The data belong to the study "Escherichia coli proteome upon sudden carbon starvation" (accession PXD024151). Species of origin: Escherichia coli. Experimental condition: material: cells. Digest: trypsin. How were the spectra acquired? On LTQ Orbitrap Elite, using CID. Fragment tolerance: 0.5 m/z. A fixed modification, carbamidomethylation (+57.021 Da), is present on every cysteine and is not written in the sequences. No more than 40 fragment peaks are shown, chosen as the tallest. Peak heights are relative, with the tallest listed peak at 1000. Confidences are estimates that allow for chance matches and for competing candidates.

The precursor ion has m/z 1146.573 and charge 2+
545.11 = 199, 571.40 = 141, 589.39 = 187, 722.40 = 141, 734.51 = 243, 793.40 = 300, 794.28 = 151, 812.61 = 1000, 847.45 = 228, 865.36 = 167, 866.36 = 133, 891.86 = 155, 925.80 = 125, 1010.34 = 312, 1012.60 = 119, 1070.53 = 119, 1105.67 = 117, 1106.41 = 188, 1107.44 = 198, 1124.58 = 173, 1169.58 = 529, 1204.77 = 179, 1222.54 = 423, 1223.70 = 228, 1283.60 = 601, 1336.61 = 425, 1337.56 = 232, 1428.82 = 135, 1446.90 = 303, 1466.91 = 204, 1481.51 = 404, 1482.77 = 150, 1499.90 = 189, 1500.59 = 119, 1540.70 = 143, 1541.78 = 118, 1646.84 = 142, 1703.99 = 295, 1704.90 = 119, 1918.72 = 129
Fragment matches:
* 571.40 = y7-H2O
* 589.39 = y7
* 722.40 = b8
* 734.51 = y8-H2O
* 793.40 = b9
* 794.28 = b9 M+1
* 847.45 = y9-H2O
* 865.36 = y9
* 891.86 = y18 2+
* 1012.60 = y10
* 1070.53 = b11
* 1204.77 = y12-H2O
* 1222.54 = y12
* 1223.70 = y12 M+1
* 1336.61 = y13
* 1337.56 = y13 M+1
* 1482.77 = y14-NH3
* 1499.90 = y14
* 1540.70 = b15
* 1541.78 = b15 M+1
* 1703.99 = b16
* 1704.90 = b16 M+1
* 1918.72 = b19
Peptide: [Gln->pyro-Glu]-QVADNPGGAYNPLFLYGGTGLGK
Posterior probability: 90%
Molecular formula: C105H154N26O32
Calculated mass: 2291.1222 Da
Share of listed intensity explained: 48%
Backbone bonds with an ion: 10 of 22
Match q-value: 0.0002